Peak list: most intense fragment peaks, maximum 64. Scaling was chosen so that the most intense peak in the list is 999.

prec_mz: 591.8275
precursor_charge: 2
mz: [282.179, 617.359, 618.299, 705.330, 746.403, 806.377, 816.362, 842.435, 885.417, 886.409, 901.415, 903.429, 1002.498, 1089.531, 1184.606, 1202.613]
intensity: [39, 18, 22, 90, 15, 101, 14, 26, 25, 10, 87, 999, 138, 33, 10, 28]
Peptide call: QLVPLGPDSTR (60%)
Precursor neutral mass: 1181.640 Da
Fragment annotation: {"y8": 842.435}

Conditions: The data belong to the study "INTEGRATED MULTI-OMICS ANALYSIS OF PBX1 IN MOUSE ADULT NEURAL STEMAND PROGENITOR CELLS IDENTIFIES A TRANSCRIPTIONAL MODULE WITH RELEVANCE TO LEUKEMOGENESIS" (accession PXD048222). Organism(s): Mus musculus. Protease for the digest: trypsin. Note that the instrument was timsTOF Pro 2. Note that fragments of known charge are reported as if singly charged.